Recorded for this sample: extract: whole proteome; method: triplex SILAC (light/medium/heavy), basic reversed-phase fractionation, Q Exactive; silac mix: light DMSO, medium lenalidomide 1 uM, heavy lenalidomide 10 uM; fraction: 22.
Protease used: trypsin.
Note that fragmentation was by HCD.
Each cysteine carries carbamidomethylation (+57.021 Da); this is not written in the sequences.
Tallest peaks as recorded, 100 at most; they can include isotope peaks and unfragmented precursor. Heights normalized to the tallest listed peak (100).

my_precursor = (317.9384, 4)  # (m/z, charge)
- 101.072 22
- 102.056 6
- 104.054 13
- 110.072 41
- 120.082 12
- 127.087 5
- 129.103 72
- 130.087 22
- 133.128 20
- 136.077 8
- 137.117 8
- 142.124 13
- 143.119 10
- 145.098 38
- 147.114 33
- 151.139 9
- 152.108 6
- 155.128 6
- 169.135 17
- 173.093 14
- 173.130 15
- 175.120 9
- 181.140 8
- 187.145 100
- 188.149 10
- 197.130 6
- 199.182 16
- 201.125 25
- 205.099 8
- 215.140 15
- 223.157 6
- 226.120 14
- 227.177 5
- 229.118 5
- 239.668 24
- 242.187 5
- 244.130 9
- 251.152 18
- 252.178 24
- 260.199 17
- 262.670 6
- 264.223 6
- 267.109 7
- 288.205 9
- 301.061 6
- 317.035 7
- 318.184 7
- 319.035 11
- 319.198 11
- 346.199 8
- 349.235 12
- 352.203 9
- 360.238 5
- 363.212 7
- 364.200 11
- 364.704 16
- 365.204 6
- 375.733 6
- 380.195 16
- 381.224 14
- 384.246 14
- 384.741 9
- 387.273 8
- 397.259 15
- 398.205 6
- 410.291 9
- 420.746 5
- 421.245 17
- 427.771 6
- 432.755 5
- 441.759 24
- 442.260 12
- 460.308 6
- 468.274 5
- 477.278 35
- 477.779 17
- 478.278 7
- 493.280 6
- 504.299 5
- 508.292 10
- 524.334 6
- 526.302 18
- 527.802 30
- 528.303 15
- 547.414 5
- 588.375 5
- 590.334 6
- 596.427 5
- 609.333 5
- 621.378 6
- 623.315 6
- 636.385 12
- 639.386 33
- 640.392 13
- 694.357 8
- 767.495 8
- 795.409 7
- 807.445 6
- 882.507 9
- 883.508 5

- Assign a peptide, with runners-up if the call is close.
  TLTADKLEHLK
Probability correct: 99%

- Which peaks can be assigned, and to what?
  imm. E (102.056) | imm. H (110.072) | y1-H2O (129.103) | y1-NH3 (130.087) | y1 (147.114) | a2 (187.145) | a2 isotope (188.149) | b2-H2O (197.130) | b2 (215.140) | y2-H2O (242.187) | y2 (260.199) | y9^3+ (352.203) | b7-H2O^2+ (363.212) | y6-NH3^2+ (375.733) | LEH internal (380.195) | y6^2+ (384.246) | y3 (397.259) | y7-H2O^2+ (432.755) | y7^2+ (441.759) | y7^2+ isotope (442.260) | y8-H2O^2+ (468.274) | y8^2+ (477.278) | y8^2+ isotope (477.779) | y8^2+ 2nd isotope (478.278) | LEHL internal (493.280) | y4-H2O (508.292) | y4 (526.302) | y9^2+ (527.802) | y9^2+ isotope (528.303) | y5-H2O (621.378) | y5 (639.386) | y5 isotope (640.392) | y7 (882.507) | y7 isotope (883.508)

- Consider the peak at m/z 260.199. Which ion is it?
  At m/z 260.199 the ion is y2, which denotes the last 2 residues (LK), charge 1+.

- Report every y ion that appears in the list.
  y1, y2, y3, y4, y5, y6, y7, y8 and y9.

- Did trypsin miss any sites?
  n = 1; after K6.